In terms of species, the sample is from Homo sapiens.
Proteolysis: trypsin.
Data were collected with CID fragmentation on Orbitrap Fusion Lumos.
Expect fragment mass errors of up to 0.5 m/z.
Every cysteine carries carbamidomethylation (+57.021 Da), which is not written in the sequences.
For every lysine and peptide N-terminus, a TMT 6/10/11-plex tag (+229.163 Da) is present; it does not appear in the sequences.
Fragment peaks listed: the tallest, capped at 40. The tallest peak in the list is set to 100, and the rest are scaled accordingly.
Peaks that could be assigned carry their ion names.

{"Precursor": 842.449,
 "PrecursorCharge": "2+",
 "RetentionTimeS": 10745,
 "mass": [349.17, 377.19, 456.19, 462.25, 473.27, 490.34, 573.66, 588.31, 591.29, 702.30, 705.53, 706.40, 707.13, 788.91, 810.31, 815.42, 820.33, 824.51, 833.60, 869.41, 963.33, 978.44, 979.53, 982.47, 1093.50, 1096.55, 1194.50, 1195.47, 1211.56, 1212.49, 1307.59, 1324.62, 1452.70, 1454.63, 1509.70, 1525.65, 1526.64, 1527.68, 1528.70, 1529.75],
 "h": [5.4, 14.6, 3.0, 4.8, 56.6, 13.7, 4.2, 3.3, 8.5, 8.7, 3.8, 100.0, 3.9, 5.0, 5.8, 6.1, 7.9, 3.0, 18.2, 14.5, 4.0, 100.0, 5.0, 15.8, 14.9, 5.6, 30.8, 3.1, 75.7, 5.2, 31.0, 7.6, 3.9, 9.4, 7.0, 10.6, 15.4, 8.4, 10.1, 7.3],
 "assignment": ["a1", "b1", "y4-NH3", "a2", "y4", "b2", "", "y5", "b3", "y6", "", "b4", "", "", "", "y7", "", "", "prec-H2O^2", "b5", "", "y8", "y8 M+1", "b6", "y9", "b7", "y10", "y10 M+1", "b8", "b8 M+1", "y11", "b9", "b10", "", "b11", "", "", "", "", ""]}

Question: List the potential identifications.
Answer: FLTDYLNDLQGR - 0.99

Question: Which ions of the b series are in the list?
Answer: b1, b2, b3, b4, b5, b6, b7, b8, b9, b10 and b11.

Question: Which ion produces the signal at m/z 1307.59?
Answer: m/z 1307.59 is due to y11, that is, the last 11 residues (LTDYLNDLQGR), charge 1+.